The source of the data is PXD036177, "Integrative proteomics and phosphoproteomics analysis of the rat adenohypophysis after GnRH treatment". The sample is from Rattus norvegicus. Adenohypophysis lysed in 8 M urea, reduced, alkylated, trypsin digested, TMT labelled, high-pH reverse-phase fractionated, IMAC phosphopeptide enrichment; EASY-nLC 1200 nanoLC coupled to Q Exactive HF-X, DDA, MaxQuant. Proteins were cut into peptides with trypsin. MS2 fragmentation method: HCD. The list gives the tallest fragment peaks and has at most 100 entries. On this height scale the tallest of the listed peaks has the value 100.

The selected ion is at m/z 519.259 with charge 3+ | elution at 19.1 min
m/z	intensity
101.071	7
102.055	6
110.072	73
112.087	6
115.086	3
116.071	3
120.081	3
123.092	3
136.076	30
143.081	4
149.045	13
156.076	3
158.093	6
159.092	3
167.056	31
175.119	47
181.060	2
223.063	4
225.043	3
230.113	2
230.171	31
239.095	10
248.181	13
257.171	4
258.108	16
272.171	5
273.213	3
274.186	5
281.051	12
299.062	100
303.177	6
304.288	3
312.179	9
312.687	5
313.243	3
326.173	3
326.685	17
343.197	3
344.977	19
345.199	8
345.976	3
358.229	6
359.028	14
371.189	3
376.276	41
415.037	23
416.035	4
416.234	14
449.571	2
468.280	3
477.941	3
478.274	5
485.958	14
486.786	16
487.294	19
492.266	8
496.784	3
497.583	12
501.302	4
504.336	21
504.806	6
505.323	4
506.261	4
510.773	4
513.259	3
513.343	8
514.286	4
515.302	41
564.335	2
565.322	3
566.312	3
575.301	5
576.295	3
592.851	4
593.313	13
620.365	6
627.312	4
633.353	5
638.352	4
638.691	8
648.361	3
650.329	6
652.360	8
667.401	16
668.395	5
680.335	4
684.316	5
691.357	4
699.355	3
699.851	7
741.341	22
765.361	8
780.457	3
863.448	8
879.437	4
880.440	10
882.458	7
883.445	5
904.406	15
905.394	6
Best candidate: (+229.16)-DAVHYGGWEHR (confidence 99%)
PTMs: a TMT 6/10/11-plex tag on the N-terminus
Matched intensity: 33%
Bonds covered: 8 of 10
Ion assignments: 102.055 is imm. E, 110.072 is imm. H, 112.087 is imm. R-17, 136.076 is imm. Y, 158.093 is y_1-17, 159.092 is imm. W, 175.119 is y_1, 230.171 is cleaved tag, 312.179 is y_2, 326.685 is b_4^2, 345.199 is b_1, 416.234 is b_2, 513.259 is prec-18^3, 515.302 is b_3, 652.360 is b_4, 684.316 is y_5, 741.341 is y_6, 904.406 is y_7